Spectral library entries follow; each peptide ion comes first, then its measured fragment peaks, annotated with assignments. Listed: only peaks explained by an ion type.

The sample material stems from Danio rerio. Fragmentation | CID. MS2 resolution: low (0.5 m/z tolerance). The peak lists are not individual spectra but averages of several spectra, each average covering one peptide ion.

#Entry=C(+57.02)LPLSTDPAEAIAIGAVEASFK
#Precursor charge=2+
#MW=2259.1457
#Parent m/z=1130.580
m/z (Th)	Rel. Int. (%)	Ion
581.20	12.3	y5
680.40	12.8	y6
751.40	13.1	y7
787.40	15.4	b7
788.40	8.8	b7 isotope
808.40	82.7	y8
809.40	36.2	y8 isotope
921.60	22.4	y9
922.60	11.8	y9 isotope
992.60	52.4	y10
994.00	100.0	y20(2+)
1084.40	12.0	b10
1105.60	16.4	y11
1106.60	9.7	y11 isotope
1121.60	20.4	p-H2O(2+)
1155.60	9.2	b11
1176.80	13.8	y12
1268.60	13.0	b12
1269.60	10.4	b12 isotope
1434.80	8.9	b14-H2O
1452.80	26.8	b14
1453.80	21.6	b14 isotope
1473.80	53.0	y15
1474.80	42.7	y15 isotope
1588.80	15.5	y16
1589.80	16.2	y16 isotope
1689.80	10.7	y17
1691.00	12.2	y17 isotope
1777.00	14.6	y18
1778.00	12.3	y18 isotope
//
Conf.: 99%

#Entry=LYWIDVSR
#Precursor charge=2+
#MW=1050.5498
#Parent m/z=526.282
m/z (Th)	Rel. Int. (%)	Ion
249.00	32.0	a2
262.00	7.0	y2
277.00	27.7	b2
361.20	9.6	y3
463.20	17.9	b3
464.20	4.3	b3 isotope
476.20	46.9	y4
477.20	8.3	y4 isotope
517.20	17.0	p-H2O(2+)
576.20	9.2	b4
589.20	30.2	y5
590.20	7.4	y5 isotope
691.40	6.6	b5
692.40	3.9	b5 isotope
775.40	100.0	y6
776.40	44.1	y6 isotope
//
Conf.: 99%